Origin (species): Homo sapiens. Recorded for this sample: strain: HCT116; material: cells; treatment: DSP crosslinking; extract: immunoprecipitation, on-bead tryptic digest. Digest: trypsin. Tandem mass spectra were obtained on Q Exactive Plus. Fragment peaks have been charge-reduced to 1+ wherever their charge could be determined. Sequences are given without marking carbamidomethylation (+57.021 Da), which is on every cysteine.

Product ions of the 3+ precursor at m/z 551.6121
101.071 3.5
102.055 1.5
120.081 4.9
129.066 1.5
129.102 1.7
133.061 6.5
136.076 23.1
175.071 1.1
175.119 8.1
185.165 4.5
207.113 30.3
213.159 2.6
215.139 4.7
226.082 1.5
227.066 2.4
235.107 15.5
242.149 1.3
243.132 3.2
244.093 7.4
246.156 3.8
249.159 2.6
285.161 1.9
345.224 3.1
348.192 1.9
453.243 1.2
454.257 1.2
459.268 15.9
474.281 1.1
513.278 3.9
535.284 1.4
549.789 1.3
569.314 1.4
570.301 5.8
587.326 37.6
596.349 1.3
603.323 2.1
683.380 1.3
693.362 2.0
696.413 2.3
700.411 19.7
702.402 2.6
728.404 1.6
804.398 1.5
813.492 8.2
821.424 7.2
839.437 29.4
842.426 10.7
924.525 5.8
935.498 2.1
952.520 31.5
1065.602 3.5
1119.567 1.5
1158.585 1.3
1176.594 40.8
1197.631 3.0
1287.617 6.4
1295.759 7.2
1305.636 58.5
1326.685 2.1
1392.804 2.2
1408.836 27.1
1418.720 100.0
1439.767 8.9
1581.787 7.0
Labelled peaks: 175.119 = y(1); 1119.567 = y(8); 1176.594 = y(9); 1305.636 = y(10); 1418.720 = y(11); 1581.787 = y(12); 235.107 = b(2); 348.192 = b(3); 1158.585 = y(9)-H2O; 1287.617 = y(10)-H2O; 207.113 = a(2); 215.139 = internal-LE-CO; 243.132 = internal-LE; 102.055 = Imm-E; 136.076 = Imm-Y
Assignment: AYLEGTCVEWLRR - very high, 99%
Mods: only the fixed ones; Chemical formula: C73H113N21O21S; Precursor error: +0.2 ppm; Matched intensity: 50%; Bond coverage: 6 of 12; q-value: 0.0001; Protein: HLA class I histocompatibility antigen, C alpha chain (HLA-C, P10321); Location: 182-194; Neutral mass: 1651.814 Da; Stretches of unproven order: T6-R12